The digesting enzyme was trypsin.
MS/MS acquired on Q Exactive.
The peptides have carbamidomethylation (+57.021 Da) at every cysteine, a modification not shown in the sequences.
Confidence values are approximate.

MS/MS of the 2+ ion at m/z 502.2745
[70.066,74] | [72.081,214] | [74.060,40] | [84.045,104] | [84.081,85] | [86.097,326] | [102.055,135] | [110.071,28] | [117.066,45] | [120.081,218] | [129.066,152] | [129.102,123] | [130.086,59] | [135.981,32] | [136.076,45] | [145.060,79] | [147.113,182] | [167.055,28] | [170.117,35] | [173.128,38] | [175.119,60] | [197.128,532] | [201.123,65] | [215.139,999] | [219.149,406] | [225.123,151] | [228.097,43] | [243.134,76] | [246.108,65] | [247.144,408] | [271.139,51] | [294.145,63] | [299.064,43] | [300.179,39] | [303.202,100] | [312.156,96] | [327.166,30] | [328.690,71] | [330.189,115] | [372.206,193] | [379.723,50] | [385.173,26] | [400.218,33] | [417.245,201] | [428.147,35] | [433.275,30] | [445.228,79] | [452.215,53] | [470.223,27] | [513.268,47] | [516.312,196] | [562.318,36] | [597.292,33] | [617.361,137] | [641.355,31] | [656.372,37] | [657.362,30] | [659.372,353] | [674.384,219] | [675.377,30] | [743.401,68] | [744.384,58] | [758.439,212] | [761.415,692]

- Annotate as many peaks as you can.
  215.139 is a2; 761.415 is y8; 86.097 is Imm-L/I; 674.384 is y7; 72.081 is Imm-V; 417.245 is y4; 516.312 is y5; 372.206 is y8-H2O++; 147.113 is y1; 225.123 is b2-H2O; 617.361 is y6; 102.055 is a1; 129.102 is y1-H2O; 84.045 is Imm-E-H2O; 303.202 is y3; 312.156 is b3-H2O; 84.081 is Imm-K-NH3; 145.060 is int. SG; 243.134 is b2; 328.690 is y7-H2O++; 743.401 is y8-H2O; 246.108 is int. SGT; 201.123 is int. IS; 130.086 is y1-NH3; 744.384 is y8-NH3; 271.139 is int. VNG; 117.066 is int. SG-CO; 228.097 is int. SGT-H2O; 74.060 is Imm-T; 300.179 is y6-H2O++; 173.128 is int. IS-CO; 656.372 is y7-H2O; 400.218 is y4-NH3; 657.362 is y7-NH3; 470.223 is b5-H2O

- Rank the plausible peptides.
  EISGTVNGVK
Posterior probability: 0.99

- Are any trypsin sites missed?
  Zero.

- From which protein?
  Translocase of chloroplast 159, chloroplastic (TOC159, O81283), residues 895 to 904 (other genes whose proteins hold it: 4).

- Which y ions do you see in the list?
  y1, y3, y4, y5, y6, y7 and y8.